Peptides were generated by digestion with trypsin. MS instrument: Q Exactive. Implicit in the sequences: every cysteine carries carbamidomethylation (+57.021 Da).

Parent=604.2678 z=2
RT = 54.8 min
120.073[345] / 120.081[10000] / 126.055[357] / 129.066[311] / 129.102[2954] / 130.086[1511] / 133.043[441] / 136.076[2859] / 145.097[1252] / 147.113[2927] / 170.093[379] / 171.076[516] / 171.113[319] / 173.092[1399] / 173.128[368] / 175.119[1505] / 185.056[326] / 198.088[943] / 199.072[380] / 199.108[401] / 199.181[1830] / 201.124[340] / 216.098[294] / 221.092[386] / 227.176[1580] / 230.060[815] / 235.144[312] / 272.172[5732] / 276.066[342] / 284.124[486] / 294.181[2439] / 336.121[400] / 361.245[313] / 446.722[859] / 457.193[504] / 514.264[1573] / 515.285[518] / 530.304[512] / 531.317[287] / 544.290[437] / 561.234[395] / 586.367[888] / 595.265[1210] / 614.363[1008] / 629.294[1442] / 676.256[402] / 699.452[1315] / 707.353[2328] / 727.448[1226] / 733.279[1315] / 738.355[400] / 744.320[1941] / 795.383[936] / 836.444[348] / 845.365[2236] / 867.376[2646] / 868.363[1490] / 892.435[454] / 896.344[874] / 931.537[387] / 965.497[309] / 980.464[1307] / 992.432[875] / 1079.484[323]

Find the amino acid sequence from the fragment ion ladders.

The 2+ precursor ion, m/z 604.2678, has neutral mass 1206.521 Da.

y ladder from the C-terminus, baseline water + proton = 19.018:
y1 147.113: +128.095 = K
y2 294.181: +147.068 = F
y4 514.264: +220.083 = tentatively G + Y, order unknown
y5 629.294: +115.030 = D
y6 744.320: +115.026 = D
y7 845.365: +101.045 = T
y8 992.432: +147.067 = F
From the last y ion to the intact peptide (MH+): 215.10 = tentatively N + T, or Q + S, order unknown

Partial sequence: {215.10}FTDD{220.083}FK.

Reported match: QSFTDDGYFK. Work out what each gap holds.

215.10: QS, 215.091 by calculation
220.083: GY, 220.085 by calculation
The whole peptide comes to 1206.519 Da, against 1206.521 measured.

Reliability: confident, 99%
Explained peaks:
120.081,imm. F
129.102,y(1)-H2O
147.113,y(1)
136.076,imm. Y
294.181,y(2)
845.365,y(7)
744.320,y(6)
514.264,y(4)
130.086,y(1)-NH3
629.294,y(5)
733.279,b(7)-H2O
595.265,p-H2O^2+
198.088,b(2)-H2O
992.432,y(8)
896.344,b(8)-H2O
676.256,b(6)-H2O
336.121,int(DGY)
561.234,b(5)-H2O
221.092,int(GY)
199.072,b(2)-NH3
216.098,b(2)